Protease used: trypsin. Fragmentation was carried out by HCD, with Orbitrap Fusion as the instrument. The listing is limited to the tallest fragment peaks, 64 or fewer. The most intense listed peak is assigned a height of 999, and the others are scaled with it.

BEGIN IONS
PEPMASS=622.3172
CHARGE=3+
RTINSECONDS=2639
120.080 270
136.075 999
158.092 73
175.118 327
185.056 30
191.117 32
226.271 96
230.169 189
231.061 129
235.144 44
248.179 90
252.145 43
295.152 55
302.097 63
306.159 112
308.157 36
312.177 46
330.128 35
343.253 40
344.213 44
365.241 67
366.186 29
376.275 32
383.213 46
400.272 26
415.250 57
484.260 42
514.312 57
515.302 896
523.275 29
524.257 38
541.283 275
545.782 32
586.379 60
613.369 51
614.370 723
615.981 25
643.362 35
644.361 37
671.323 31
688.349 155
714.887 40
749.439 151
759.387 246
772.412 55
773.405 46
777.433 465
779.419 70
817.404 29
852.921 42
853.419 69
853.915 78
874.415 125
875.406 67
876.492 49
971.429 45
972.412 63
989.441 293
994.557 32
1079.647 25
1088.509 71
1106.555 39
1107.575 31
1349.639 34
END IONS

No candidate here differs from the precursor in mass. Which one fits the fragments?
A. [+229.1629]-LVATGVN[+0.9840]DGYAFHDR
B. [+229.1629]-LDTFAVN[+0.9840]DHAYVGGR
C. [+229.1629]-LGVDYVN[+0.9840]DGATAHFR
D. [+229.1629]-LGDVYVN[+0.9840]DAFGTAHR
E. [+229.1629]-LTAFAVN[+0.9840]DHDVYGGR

D fits best.

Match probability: 0.98
Labelled peaks:
120.080 → F immonium
136.075 → Y immonium
158.092 → y(1)-NH3
175.118 → y(1)
230.169 → cleaved tag
231.061 → int(N[+0.9840]D)
295.152 → y(2)-NH3
302.097 → int(N[+0.9840]DA)
312.177 → y(2)
330.128 → int(VN[+0.9840]D)
343.253 → b(1)
366.186 → y(3)-NH3
383.213 → y(3)
400.272 → b(2)
484.260 → y(4)
515.302 → b(3)
523.275 → y(5)-H2O
524.257 → y(5)-NH3
541.283 → y(5)
614.370 → b(4)
671.323 → y(6)-NH3
688.349 → y(6)
749.439 → a(5)
759.387 → y(7)
777.433 → b(5)
874.415 → y(8)
876.492 → b(6)
971.429 → y(9)-H2O
972.412 → y(9)-NH3
989.441 → y(9)
1088.509 → y(10)
1106.555 → b(8)